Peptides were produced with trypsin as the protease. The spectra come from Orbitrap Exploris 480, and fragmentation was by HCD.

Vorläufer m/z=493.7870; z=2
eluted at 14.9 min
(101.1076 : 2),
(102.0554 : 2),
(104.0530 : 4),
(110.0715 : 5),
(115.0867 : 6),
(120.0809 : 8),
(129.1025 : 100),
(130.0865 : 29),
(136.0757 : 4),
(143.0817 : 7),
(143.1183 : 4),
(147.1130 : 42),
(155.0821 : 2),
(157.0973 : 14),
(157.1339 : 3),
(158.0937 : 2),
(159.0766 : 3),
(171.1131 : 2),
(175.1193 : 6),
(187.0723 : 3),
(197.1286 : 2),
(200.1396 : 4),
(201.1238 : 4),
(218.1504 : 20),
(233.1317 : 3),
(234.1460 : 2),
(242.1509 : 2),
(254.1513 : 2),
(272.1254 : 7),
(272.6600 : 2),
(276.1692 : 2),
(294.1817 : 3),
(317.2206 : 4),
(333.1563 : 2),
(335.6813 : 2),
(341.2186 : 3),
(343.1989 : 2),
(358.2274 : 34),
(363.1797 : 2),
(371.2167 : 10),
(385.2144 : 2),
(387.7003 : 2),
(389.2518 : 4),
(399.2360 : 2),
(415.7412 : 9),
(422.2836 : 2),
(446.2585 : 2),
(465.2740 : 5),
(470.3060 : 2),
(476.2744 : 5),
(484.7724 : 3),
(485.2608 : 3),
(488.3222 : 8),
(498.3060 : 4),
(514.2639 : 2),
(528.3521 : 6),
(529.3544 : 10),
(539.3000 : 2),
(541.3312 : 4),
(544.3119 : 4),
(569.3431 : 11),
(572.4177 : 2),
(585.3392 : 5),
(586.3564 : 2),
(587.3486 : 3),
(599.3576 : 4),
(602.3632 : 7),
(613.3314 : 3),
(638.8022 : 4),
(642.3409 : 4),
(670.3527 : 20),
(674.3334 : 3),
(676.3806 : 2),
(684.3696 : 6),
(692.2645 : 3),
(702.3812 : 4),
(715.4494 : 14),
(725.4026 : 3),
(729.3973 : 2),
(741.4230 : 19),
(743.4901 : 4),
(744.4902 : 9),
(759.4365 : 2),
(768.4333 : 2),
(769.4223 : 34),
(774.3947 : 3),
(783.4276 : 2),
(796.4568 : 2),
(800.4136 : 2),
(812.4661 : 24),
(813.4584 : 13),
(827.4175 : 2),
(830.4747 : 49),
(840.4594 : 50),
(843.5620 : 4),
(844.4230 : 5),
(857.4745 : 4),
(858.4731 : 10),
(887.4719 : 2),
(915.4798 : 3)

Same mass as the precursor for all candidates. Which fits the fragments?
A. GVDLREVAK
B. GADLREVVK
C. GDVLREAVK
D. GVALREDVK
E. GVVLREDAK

The answer is A. Ion matches (b and y): 16 for A, 4 for B, 12 for C, 8 for D and 9 for E.

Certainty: high
Fragment ions:
- 101.11: imm. K
- 102.06: imm. E
- 129.10: a2
- 130.09: y1-NH3
- 143.12: int. VA-CO
- 147.11: y1
- 157.10: b2
- 171.11: int. VA
- 200.14: y2-H2O
- 201.12: y2-NH3
- 218.15: y2
- 272.13: b3
- 317.22: y3
- 335.68: b6^2+
- 358.23: y6^2+
- 399.24: int. LRE
- 415.74: y7^2+
- 446.26: y4
- 465.27: y8^2+
- 498.31: int. LREV
- 514.26: int. DLRE
- 585.34: y5-NH3
- 602.36: y5
- 670.35: b6
- 715.45: y6
- 741.42: a7
- 769.42: b7
- 812.47: y7-H2O
- 830.47: y7
- 840.46: b8